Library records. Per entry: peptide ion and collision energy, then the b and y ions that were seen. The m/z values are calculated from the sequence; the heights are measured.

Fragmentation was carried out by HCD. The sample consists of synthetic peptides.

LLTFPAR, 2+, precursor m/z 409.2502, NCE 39
175.119  0.98 = y1,
227.175  0.16 = b2,
246.156  0.07 = y2,
343.209  0.59 = y3,
490.277  0.24 = y4,
591.325  1.00 = y5,
704.409  0.15 = y6

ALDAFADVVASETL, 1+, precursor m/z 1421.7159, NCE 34
185.128  0.18 = b2,
233.150  0.07 = y2,
300.155  1.00 = b3,
371.193  0.77 = b4,
518.261  0.62 = b5,
589.298  0.37 = b6,
704.325  0.79 = b7,
803.393  0.53 = b8,
902.462  0.11 = b9

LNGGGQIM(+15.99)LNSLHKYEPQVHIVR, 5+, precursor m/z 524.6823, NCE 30
175.119  0.11 = y1,
228.134  0.25 = b2,
262.669  0.17 = y4^2,
274.187  0.06 = y2,
312.203  0.05 = y5^2,
387.271  0.15 = y3,
399.199  0.08 = b5,
423.575  0.06 = y10^3,
424.759  0.61 = y7^2,
469.261  0.11 = y11^3,
527.257  0.24 = b6,
535.967  0.16 = y13^3,
573.981  0.43 = y14^3,
611.676  1.00 = y15^3,
623.399  0.10 = y5,
634.859  0.13 = y10^2,
640.341  0.16 = b7,
660.688  0.75 = y16^3,
698.382  0.35 = y17^3,
703.389  0.30 = y11^2,
759.931  0.08 = y12^2,
803.447  0.17 = y13^2,
848.510  0.36 = y7,
860.468  0.17 = y14^2,
917.010  0.12 = y15^2

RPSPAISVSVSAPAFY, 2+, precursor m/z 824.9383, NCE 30
182.081  0.07 = y1,
254.161  0.02 = b2,
329.150  0.47 = y2,
341.193  0.01 = b3,
400.187  0.03 = y3,
404.737  0.03 = b8^2,
448.253  0.07 = b9^2,
497.239  0.72 = y4,
497.788  0.02 = b10^2,
509.283  0.04 = b5,
541.304  0.07 = b11^2,
568.277  0.07 = y5,
576.822  0.02 = b12^2,
622.367  0.12 = b6,
625.349  0.08 = b13^2,
655.309  0.01 = y6,
660.867  0.03 = b14^2,
709.399  0.04 = b7,
734.401  0.02 = b15^2,
808.468  0.14 = b8,
841.409  0.01 = y8,
895.500  0.06 = b9,
994.568  0.16 = b10,
1081.600  0.13 = b11,
1152.637  1.00 = b12,
1320.727  0.17 = b14,
1467.795  0.01 = b15

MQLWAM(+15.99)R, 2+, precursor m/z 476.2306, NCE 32
175.119  0.22 = y1,
260.106  1.00 = b2,
290.139  0.05 = y4^2,
322.154  0.06 = y2,
373.190  0.13 = b3,
393.191  0.44 = y3,
579.271  0.58 = y4,
692.355  0.97 = y5,
820.413  0.17 = y6

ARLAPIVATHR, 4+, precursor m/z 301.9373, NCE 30
156.593  0.05 = y2^2,
175.119  0.55 = y1,
207.116  0.07 = y3^2,
228.146  0.94 = b2,
242.635  0.10 = y4^2,
255.163  0.05 = b5^2,
265.161  0.06 = y7^3,
292.169  0.07 = y5^2,
312.178  0.18 = y2,
341.230  0.72 = b3,
412.267  0.88 = b4,
413.226  0.32 = y3,
484.263  1.00 = y4,
583.331  0.75 = y5,
696.415  0.20 = y6

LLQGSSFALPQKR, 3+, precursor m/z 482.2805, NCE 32
175.119  0.29 = y1,
227.175  0.29 = b2,
264.666  0.10 = y4^2,
430.261  0.11 = y7^2,
473.777  0.16 = y8^2,
517.293  0.11 = y9^2,
528.325  1.00 = y4,
545.804  0.50 = y10^2,
609.833  0.50 = y11^2,
641.409  0.20 = y5,
666.375  0.29 = y12^2,
712.446  0.27 = y6,
859.515  0.10 = y7,
946.547  0.08 = y8,
1033.579  0.05 = y9,
1090.600  0.11 = y10

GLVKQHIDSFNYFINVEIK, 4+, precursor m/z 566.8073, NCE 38
147.113  0.64 = y1,
171.113  0.47 = b2,
260.197  0.66 = y2,
270.181  0.10 = b3,
332.200  0.06 = b6^2,
388.742  0.10 = b7^2,
389.239  0.35 = y3,
446.256  0.39 = b8^2,
488.308  0.33 = y4,
489.772  0.23 = b9^2,
526.335  0.06 = b5,
602.351  0.94 = y5,
620.328  0.91 = b11^2,
663.394  0.31 = b6,
701.859  0.22 = b12^2,
715.435  1.00 = y6,
776.478  0.15 = b7,
862.503  0.23 = y7,
891.505  0.07 = b8,
1125.605  0.06 = b10

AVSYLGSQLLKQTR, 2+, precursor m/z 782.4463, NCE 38
171.113  0.31 = b2,
175.119  0.09 = y1,
258.145  0.30 = b3,
276.167  0.08 = y2,
404.225  0.13 = y3,
421.208  0.05 = b4,
443.777  0.01 = y7^2,
487.293  0.04 = y8^2,
515.804  0.10 = y9^2,
532.320  0.22 = y4,
534.292  0.02 = b5,
572.346  0.11 = y10^2,
645.404  0.22 = y5,
653.878  0.05 = y11^2,
697.394  0.05 = y12^2,
746.928  0.01 = y13^2,
758.488  0.21 = y6,
886.547  0.15 = y7,
973.579  0.21 = y8,
1030.600  1.00 = y9,
1032.572  0.01 = b10,
1143.684  0.38 = y10,
1306.748  0.07 = y11,
1393.780  0.15 = y12

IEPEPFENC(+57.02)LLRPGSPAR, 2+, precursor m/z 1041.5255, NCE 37
175.119  0.30 = y1,
243.134  0.14 = b2,
343.209  0.07 = y3,
584.315  0.54 = y6,
620.833  0.26 = y11^2,
798.398  0.06 = b13^2,
807.414  0.75 = y14^2,
920.462  1.00 = y16^2,
984.983  0.08 = y17^2

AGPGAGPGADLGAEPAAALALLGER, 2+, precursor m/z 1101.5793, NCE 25
175.119  0.16 = y1,
283.140  0.06 = b4,
354.177  0.16 = b5,
361.183  0.29 = y3,
411.199  0.20 = b6,
474.267  0.13 = y4,
565.273  0.07 = b8,
587.351  0.09 = y5,
636.310  0.18 = b9,
658.388  0.12 = y6,
751.337  0.19 = b10,
771.472  0.11 = y7,
842.509  0.12 = y8,
864.421  0.16 = b11,
896.484  0.50 = y19^2,
913.547  0.09 = y9,
921.442  0.10 = b12,
924.994  0.59 = y20^2,
960.513  0.09 = y21^2,
1037.550  1.00 = y23^2,
1066.061  0.08 = y24^2,
1081.636  0.72 = y11,
1121.522  0.31 = b14,
1210.679  0.23 = y12,
1338.738  0.39 = y14,
1566.849  0.20 = y16,
1791.960  0.12 = y19,
1898.997  0.13 = b23